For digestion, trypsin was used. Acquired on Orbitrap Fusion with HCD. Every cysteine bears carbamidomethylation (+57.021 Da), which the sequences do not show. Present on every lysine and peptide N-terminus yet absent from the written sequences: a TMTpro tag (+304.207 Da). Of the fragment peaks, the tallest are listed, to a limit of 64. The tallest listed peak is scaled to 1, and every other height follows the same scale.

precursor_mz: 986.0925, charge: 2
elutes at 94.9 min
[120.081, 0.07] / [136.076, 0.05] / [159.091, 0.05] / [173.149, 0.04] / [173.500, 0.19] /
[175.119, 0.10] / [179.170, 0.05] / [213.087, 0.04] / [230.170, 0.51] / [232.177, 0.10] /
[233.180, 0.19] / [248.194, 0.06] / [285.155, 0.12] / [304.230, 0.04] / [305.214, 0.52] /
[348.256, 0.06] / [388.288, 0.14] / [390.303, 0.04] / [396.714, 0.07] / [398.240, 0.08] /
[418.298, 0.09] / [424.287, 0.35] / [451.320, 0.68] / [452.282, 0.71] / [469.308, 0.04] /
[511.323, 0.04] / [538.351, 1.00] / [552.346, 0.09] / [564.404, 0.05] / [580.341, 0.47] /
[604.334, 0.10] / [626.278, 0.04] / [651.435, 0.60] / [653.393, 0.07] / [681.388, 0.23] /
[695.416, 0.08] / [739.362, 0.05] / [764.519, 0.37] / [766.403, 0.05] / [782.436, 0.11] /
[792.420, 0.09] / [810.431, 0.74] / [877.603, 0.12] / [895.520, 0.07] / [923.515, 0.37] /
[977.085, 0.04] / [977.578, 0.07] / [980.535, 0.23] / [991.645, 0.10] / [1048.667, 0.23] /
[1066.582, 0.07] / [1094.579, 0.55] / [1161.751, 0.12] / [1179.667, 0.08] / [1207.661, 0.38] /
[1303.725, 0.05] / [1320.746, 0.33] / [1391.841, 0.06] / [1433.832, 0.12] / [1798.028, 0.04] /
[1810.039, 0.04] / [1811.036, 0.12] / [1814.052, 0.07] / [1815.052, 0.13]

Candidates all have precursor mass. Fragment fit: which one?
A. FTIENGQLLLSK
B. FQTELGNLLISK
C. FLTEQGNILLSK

B, namely FQTELGNLLISK. The b and y ion matches total 11 for A, 19 for B and 15 for C.

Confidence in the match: firm, 99%
Annotation: 451.32 [y1], 538.35 [y2], 651.44 [y3], 764.52 [y4], 877.60 [y5], 991.65 [y6], 1048.67 [y7], 1161.75 [y8], 1391.84 [y10], 452.28 [b1], 580.34 [b2], 681.39 [b3], 810.43 [b4], 923.52 [b5], 980.54 [b6], 1094.58 [b7], 1207.66 [b8], 1320.75 [b9], 1433.83 [b10], 792.42 [b4-H2O], 1303.73 [b9-NH3], 424.29 [a1], 552.35 [a2], 653.39 [a3], 782.44 [a4], 895.52 [a5], 1066.58 [a7], 1179.67 [a8], 977.09 [precursor-H2O++], 977.58 [precursor-NH3++], 285.16 [int. LGN], 398.24 [int. LGNL], 120.08 [imm. F], 305.21 [tag ion]